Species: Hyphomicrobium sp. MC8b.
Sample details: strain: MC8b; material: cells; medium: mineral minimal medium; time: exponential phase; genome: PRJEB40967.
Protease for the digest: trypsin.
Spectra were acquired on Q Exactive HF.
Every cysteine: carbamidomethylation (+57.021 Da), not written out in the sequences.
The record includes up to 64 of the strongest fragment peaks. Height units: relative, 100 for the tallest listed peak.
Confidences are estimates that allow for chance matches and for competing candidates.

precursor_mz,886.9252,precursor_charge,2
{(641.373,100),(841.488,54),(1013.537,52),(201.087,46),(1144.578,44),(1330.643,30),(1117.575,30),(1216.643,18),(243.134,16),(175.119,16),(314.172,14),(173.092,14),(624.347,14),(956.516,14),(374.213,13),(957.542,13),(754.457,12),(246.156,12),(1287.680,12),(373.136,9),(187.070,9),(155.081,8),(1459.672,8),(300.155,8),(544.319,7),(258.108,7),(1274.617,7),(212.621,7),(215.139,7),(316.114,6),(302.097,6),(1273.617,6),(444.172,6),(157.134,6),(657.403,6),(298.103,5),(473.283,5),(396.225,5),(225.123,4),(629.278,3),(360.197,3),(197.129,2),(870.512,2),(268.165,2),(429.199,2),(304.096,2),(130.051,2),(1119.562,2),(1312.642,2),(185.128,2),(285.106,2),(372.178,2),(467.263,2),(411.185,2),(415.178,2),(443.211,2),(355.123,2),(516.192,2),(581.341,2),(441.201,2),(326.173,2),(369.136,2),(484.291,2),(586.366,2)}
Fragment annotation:
- y1 +R, 175.119
- y2 +A, 246.156
- y3 +Q, 374.213
- y5 +GL, 544.319
- y6 +P, 641.373
- y7 +L, 754.457
- y8 +S, 841.488
- y9 +D, 956.516
- y10 +G, 1013.537
- y11 +M, 1144.578
- y12 +E, 1273.617
- y13 +G, 1330.643
- y14 +E, 1459.672
- b2 +AE, 201.087
- b3 +L, 314.172
- b4 +E, 443.211
- b6 +GE, 629.278
- y6-NH3, 624.347
- y13-H2O, 1312.642
- a2, 173.092
- int. PG, 155.081
- int. EG, 187.070
- int. EL-CO, 215.139
- int. EL-H2O, 225.123
- int. EL, 243.134
- int. LPG, 268.165
- int. EGE-H2O, 298.103
- int. LEG, 300.155
- int. MGD, 304.096
- int. EGE, 316.114
- int. ELE, 372.178
- int. PGLQ, 396.225
- int. ELEG, 429.199
- int. PGLQA, 467.263
- y12 13C, 1274.617
Sequences that fit: {"AELEGEMGDSLPGLQAR": "99%"}
Modifications: none
Calculated monoisotopic mass: 1771.8411 Da
Mass error: -2.9 ppm
Backbone bonds with an ion: 14 of 16
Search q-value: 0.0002